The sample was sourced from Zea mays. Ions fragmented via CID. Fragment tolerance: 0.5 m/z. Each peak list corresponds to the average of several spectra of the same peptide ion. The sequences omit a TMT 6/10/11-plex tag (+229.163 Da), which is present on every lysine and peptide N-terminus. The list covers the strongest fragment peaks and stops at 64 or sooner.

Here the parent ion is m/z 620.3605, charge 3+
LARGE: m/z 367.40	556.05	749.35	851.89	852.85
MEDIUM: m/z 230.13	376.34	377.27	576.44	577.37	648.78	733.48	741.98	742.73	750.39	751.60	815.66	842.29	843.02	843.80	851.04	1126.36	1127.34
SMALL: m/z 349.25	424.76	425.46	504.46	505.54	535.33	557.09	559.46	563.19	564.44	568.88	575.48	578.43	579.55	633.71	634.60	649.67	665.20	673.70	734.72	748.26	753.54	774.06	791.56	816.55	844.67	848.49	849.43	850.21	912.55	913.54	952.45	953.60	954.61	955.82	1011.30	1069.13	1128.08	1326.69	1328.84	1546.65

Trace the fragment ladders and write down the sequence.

Converting the precursor at m/z 620.3605 (3+) to neutral mass gives 1858.060 Da.

b ladder, read from the N-terminal end, beginning with a proton (1.007):
b1 377.27: +376.26 = F with the terminal +229.16
b2 563.19: +185.92 = W
b3 634.60: +71.41 = A
b4 749.35: +114.75 = D
b5 912.55: +163.20 = Y
b7 1126.36: +213.81 = possibly D + V, or L/I + T
From the final b ion to the full peptide (MH+, water subtracted): 714.70 = tentatively K(+229.16) + K(+229.16)

Result: FWADY<gap 213.81><gap 714.70>, incomplete where a mass is shown.

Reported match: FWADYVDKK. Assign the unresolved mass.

213.81: VD, 214.095 by calculation
714.70: K[+229.1629]K[+229.1629], 714.516 by calculation
Whole peptide: calculated 1858.060 Da, measured 1858.060.

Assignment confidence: 99%
Fragment matches: y1 +K 376.34, y2^2 +K 367.40, y3 +D 848.49, y3^2 424.76, y5^2 +YV 556.05, y7^2 +AD 648.78, y8^2 +W 741.98, b1 +F 377.27, b2 +W 563.19, b3 +A 634.60, b4 +D 749.35, b5 +Y 912.55, b7 +VD 1126.36, a1 349.25, b4 M+1 750.39, y3 M+1 849.43, b5 M+1 913.54, b7 M+1 1127.34